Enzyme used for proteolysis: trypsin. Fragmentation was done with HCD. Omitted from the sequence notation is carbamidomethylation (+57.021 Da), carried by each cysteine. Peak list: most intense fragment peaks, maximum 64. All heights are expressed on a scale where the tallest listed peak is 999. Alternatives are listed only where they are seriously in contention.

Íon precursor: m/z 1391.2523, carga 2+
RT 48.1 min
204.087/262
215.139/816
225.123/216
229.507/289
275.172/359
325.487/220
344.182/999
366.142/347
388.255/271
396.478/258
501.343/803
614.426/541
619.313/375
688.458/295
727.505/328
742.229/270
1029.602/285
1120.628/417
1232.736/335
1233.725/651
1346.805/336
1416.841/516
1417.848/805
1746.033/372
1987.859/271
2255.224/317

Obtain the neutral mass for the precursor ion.
2780.490 Da, i.e. (m/z − 1.00728) × 2.

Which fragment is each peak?
m/z 275.17: y2 +QK
m/z 388.26: y3 +L
m/z 501.34: y4 +L
m/z 614.43: y5 +I
m/z 727.51: y6 +I
m/z 1120.63: y9 +DN(deam)Y
m/z 1233.73: y10 +I
m/z 1346.81: y11 +I
m/z 1417.85: y12 +A
m/z 1746.03: y15 +SQI
m/z 215.14: b2 +TL
m/z 344.18: b3 +E

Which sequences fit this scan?
TLEIASNGYSSQIAIIDN(deam)YIILLQK
Posterior probability: 95%
Other candidates: none found